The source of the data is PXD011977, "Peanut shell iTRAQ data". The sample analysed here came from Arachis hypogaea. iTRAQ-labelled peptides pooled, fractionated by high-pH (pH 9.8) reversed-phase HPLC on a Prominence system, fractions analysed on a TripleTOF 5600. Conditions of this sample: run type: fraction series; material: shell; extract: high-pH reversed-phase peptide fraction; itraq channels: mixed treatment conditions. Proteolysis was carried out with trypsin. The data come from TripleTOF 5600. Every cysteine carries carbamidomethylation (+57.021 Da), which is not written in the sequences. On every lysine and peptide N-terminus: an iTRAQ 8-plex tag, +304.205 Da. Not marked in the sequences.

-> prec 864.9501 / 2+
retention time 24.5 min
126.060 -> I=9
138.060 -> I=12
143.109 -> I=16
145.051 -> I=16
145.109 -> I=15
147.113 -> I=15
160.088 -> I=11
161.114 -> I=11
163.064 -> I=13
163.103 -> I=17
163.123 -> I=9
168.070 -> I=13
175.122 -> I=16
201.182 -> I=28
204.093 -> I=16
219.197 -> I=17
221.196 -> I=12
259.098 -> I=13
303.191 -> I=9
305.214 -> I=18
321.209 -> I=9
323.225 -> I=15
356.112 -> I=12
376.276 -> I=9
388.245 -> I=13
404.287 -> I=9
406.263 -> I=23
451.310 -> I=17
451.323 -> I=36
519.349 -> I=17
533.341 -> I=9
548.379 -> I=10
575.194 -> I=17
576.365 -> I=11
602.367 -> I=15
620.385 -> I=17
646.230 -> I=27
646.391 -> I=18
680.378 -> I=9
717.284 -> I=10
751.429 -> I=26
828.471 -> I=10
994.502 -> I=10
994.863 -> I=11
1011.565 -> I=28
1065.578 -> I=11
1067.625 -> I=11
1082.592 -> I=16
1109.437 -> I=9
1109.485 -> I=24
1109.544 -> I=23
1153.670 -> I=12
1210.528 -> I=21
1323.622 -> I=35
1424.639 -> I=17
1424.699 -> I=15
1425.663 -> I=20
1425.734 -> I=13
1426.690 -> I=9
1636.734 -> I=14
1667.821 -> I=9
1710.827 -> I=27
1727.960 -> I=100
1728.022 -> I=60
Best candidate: TLTPFGFQNEDR [0.90]
Mods: only the fixed ones
Monoisotopic mass: 1727.8786 Da
Share of listed intensity explained: 15%
Bonds covered: 4 of 11
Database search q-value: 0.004
From protein: Probable glutamyl endopeptidase, chloroplastic (Ahy_A06g027117, A0A445CMP0)
Location: 859-870
Protein's organism: Arachis hypogaea
Precursor neutral mass: 1727.886 Da
Peak assignments:
| m/z | ion |
|---|---|
| 175.122 | y1 |
| 406.263 | b1 |
| 519.349 | b2 |
| 602.367 | b3-H2O |
| 620.385 | b3 |
| 1109.485 | y9 |
| 1210.528 | y10 |
| 1323.622 | y11 |